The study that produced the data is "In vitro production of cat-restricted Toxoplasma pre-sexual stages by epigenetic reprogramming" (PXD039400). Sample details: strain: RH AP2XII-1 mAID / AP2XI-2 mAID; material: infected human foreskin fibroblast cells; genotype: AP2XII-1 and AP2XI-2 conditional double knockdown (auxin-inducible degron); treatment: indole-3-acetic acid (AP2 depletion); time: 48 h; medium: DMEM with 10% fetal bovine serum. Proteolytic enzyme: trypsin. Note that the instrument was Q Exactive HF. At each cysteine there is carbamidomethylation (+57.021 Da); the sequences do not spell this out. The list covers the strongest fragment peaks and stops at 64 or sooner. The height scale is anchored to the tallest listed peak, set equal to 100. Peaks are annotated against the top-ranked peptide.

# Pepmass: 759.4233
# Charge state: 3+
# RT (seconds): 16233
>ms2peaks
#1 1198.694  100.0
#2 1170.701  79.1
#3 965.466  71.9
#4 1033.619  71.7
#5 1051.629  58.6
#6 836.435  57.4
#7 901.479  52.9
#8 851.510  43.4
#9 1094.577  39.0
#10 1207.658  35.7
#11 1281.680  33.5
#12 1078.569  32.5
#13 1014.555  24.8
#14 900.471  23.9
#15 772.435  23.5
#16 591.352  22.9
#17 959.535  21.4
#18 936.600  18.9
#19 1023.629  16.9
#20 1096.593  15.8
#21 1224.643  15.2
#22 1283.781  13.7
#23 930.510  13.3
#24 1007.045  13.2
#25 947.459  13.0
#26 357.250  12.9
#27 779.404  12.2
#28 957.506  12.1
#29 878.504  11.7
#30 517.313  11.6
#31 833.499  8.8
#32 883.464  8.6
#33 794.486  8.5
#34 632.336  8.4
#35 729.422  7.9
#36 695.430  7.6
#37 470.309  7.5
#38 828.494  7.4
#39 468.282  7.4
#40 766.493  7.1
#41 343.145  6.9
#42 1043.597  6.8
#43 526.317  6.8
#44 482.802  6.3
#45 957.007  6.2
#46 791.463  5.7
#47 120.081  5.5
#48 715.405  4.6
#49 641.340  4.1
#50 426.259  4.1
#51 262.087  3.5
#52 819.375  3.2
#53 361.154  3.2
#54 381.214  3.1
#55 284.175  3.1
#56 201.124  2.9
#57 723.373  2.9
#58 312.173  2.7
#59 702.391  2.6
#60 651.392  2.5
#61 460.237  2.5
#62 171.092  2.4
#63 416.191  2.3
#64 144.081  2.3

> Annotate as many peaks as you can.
{"y3 +PIK": 357.250, "y7": 836.435, "y9 +IE": 1078.569, "b2 +SL": 201.124, "b4 +LR": 470.309, "b7 +PQV": 794.486, "b8 +G": 851.510, "b8++": 426.259, "b9++ +L": 482.802, "b10 +S": 1051.629, "b10++": 526.317, "b11 +F": 1198.694, "y4-NH3": 468.282, "y7-CH4SO": 772.435, "y8-CH4SO": 901.479, "y8-H2O": 947.459, "b8-H2O": 833.499, "b10-H2O": 1033.619, "b10-H2O++": 517.313, "a7": 766.493, "a10": 1023.629, "a11": 1170.701, "F immonium": 120.081}

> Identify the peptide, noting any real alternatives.
SLLRPQVGLSFIEGFM[Oxidation]QPIK - very strong, 99%